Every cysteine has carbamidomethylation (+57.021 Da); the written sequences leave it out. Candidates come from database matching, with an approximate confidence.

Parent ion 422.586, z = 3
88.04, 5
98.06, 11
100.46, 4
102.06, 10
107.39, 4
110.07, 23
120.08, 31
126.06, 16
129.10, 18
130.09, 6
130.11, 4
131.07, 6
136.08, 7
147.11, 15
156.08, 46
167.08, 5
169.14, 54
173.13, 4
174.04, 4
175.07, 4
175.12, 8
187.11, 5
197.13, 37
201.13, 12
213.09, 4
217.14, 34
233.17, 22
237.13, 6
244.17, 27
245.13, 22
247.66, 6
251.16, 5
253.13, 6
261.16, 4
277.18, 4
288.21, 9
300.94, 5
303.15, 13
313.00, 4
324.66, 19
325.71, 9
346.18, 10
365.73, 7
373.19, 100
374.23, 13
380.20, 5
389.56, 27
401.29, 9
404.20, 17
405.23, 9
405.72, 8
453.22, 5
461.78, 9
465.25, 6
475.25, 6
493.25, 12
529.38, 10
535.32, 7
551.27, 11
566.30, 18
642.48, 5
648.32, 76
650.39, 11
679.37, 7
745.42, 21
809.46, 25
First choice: VPFISVEHIPK (prob. 0.99)
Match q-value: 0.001
Protein: Isoform 2 of GDNF family receptor alpha-1 (GFRA1, P56159-2)
Location: 135-145
Precursor neutral mass: 1264.736 Da
Peptide ends: one end was not made by the enzyme
Order taken from the database: S5-E7, H8-I9
Annotated peaks:
147.11  y1
244.17  y2
247.66  y4(2+)
809.46  y7
405.23  y7(2+)
461.78  y8(2+)
535.32  y9(2+)
389.56  y10(3+)
197.13  b2
129.10  y1-H2O
130.09  y1-NH3
169.14  a2
380.20  internal EHI
102.06  imm. E
110.07  imm. H
120.08  imm. F

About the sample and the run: The sample material stems from Homo sapiens. The sample: strain: HK-2; material: cells. The protease here was trypsin. How were the spectra acquired? On Q Exactive, using HCD.